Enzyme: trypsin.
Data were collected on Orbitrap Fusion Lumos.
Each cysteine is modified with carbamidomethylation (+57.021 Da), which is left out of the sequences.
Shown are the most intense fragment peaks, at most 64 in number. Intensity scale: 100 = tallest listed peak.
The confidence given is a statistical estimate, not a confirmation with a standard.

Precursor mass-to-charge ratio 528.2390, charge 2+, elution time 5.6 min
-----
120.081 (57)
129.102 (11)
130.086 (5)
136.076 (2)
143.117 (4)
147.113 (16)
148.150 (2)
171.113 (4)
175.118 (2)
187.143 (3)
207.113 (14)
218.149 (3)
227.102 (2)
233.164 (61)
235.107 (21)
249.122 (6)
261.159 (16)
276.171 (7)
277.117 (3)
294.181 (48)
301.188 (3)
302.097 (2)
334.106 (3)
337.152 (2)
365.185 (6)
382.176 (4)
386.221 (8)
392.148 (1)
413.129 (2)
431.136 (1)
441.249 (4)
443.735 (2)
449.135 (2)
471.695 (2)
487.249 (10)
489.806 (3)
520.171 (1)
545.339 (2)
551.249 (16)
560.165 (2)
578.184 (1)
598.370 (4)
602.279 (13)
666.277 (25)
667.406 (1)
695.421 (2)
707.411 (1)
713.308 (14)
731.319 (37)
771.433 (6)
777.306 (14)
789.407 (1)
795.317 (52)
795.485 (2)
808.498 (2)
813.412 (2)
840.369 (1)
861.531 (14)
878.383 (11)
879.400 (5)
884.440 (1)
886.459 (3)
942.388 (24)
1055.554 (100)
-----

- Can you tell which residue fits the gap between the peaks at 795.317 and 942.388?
  Difference 147.071, in line with phenylalanine (F) (residue mass 147.068).

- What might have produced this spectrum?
  1) LFEDGEM[+15.9949]AK [0.99]

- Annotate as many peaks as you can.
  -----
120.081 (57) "immonium F"
129.102 (11) "y1-H2O"
130.086 (5) "y1-NH3"
136.076 (2) "unknown"
143.117 (4) "unknown"
147.113 (16) "y1"
148.150 (2) "unknown"
171.113 (4) "unknown"
175.118 (2) "unknown"
187.143 (3) "unknown"
207.113 (14) "unknown"
218.149 (3) "y2"
227.102 (2) "unknown"
233.164 (61) "a2"
235.107 (21) "unknown"
249.122 (6) "int FE-CO"
261.159 (16) "b2"
276.171 (7) "unknown"
277.117 (3) "int FE"
294.181 (48) "unknown"
301.188 (3) "y3-CH4SO"
302.097 (2) "int EDG"
334.106 (3) "int GEM[+15.9949]"
337.152 (2) "unknown"
365.185 (6) "y3"
382.176 (4) "unknown"
386.221 (8) "unknown"
392.148 (1) "unknown"
413.129 (2) "unknown"
431.136 (1) "unknown"
441.249 (4) "unknown"
443.735 (2) "unknown"
449.135 (2) "int DGEM[+15.9949]"
471.695 (2) "y8^2+"
487.249 (10) "y5-CH4SO"
489.806 (3) "unknown"
520.171 (1) "unknown"
545.339 (2) "unknown"
551.249 (16) "y5"
560.165 (2) "unknown"
578.184 (1) "unknown"
598.370 (4) "unknown"
602.279 (13) "y6-CH4SO"
666.277 (25) "y6"
667.406 (1) "unknown"
695.421 (2) "unknown"
707.411 (1) "unknown"
713.308 (14) "unknown"
731.319 (37) "y7-CH4SO"
771.433 (6) "unknown"
777.306 (14) "y7-H2O"
789.407 (1) "unknown"
795.317 (52) "y7"
795.485 (2) "unknown"
808.498 (2) "unknown"
813.412 (2) "unknown"
840.369 (1) "unknown"
861.531 (14) "unknown"
878.383 (11) "y8-CH4SO"
879.400 (5) "unknown"
884.440 (1) "unknown"
886.459 (3) "unknown"
942.388 (24) "y8"
1055.554 (100) "unknown"
-----

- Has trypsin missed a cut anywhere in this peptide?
  It has none.

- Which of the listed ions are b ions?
  b2.